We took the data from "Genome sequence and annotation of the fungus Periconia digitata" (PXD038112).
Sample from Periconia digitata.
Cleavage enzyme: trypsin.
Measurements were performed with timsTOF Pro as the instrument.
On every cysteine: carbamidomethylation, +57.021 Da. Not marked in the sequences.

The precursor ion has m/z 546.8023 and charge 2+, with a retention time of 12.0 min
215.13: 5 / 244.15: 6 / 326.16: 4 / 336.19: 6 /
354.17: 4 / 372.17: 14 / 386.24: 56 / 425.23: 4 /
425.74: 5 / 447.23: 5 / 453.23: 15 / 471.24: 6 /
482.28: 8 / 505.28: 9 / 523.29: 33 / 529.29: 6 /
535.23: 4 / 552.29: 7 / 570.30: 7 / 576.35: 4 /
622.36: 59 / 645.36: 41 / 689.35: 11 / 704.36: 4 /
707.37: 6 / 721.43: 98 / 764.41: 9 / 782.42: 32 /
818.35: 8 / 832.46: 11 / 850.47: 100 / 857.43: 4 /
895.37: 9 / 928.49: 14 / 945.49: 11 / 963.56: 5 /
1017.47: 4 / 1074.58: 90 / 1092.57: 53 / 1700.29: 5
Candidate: ELEVVHPAAK - 99%
Monoisotopic mass: 1091.5975 Da | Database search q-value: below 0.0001 | Protein: T-complex protein 1 subunit theta (PDIGIT_LOCUS7537, A0A9W4XVG0)
Matched peaks: [(215.13, "a2"), (354.17, "b3-H2O"), (372.17, "b3"), (386.24, "y4"), (425.74, "y8++"), (453.23, "b4-H2O"), (471.24, "b4"), (482.28, "y9++"), (523.29, "y5"), (552.29, "b5-H2O"), (570.30, "b5"), (622.36, "y6"), (689.35, "b6-H2O"), (707.37, "b6"), (721.43, "y7"), (832.46, "y8-H2O"), (850.47, "y8"), (857.43, "b8-H2O"), (928.49, "b9-H2O"), (963.56, "y9")]